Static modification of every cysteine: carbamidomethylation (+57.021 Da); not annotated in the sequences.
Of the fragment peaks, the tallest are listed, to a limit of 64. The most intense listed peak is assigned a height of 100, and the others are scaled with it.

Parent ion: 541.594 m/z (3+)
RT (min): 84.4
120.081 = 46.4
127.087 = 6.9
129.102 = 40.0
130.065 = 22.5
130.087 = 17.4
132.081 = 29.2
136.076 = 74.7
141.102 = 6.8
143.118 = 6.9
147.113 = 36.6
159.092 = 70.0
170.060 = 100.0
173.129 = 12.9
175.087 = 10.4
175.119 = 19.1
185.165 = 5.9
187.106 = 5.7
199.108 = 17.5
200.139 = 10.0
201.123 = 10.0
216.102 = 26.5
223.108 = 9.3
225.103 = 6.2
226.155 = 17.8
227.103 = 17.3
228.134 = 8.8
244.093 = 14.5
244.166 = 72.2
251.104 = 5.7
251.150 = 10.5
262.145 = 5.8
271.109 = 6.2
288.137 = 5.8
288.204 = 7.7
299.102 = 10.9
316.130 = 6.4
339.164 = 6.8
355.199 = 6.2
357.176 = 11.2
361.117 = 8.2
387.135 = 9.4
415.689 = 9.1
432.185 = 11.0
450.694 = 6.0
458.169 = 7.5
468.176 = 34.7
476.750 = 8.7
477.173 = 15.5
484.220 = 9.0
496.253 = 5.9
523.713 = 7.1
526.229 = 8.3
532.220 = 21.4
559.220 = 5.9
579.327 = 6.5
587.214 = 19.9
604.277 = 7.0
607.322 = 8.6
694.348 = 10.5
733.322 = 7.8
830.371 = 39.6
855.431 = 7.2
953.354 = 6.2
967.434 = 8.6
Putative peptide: WENLLHPECAEPK - high
Modifications: only the fixed ones; Chemical formula: C72H107N19O22S; Calculated monoisotopic mass: 1621.7559 Da; Intensity explained: 39%; Bond coverage: 8 of 12; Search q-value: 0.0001; Species: Caenorhabditis elegans; Neutral mass: 1621.760 Da
Annotated peaks:
ion	m/z
y2	244.166
Imm-W	159.092
y1-H2O	129.102
y7	830.371
y1	147.113
int. PECAE	587.214
y2-H2O	226.155
y1-NH3	130.087
int. ENL	357.176
int. PEC	387.135
y7(2+)	415.689
y8(2+)	484.220
y8	967.434
b4-NH3	526.229
int. ECA	361.117
y6	733.322
int. PECA	458.169
y5	604.277
int. ENL-H2O	339.164
b2	316.130
y3-H2O	355.199
a2	288.137
y3(2+)	187.106

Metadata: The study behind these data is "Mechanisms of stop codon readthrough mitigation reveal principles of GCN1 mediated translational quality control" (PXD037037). Species listed for the study: Caenorhabditis elegans and Homo sapiens. The protease here was trypsin. Fragmentation was carried out by HCD, with Q Exactive HF as the instrument.